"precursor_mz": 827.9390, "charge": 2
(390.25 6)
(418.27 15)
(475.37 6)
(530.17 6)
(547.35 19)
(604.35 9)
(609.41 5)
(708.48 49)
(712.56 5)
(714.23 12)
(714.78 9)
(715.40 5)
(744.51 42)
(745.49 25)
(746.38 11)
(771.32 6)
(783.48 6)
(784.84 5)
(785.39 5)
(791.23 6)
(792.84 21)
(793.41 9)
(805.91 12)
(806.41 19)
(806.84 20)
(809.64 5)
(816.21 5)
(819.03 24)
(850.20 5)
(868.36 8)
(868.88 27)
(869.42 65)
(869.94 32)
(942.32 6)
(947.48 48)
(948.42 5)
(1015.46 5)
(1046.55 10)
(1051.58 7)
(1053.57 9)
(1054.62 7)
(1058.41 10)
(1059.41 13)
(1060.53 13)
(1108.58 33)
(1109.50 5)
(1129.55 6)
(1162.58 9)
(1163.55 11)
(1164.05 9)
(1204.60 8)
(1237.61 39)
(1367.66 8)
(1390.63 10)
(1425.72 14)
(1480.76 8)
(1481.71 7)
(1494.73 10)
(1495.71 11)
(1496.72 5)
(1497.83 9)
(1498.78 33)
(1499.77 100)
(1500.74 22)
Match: [+304.2071]-LEGGGGGDVTGYLR
Posterior probability: 99%
Runners-up: none
Precursor mass error: -0.8 ppm
Matched intensity: 33%
Bond coverage: 8 of 13
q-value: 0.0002
Protein's organism: Streptomyces formicae
Neutral mass: 1653.863 Da
Ion assignments:
- a1, 390.25
- b1, 418.27
- b2, 547.35
- b3, 604.35
- y5, 609.41
- y6, 708.48
- y7-NH3, 806.41
- precursor-H2O 2+, 819.03
- b8, 947.48
- b8 iso1, 948.42
- b9, 1046.55
- y11, 1051.58
- y12, 1108.58
- y12 iso1, 1109.50
- b10-H2O, 1129.55
- b11, 1204.60
- y13, 1237.61
- b12, 1367.66
- b13, 1480.76
- b13 iso1, 1481.71

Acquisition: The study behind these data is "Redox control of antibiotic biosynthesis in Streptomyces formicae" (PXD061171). This one is from Streptomyces formicae. The digest was prepared with trypsin. Note that the data were acquired on Orbitrap Eclipse with CID fragmentation. The fragment scans are low resolution (about ±0.5 m/z).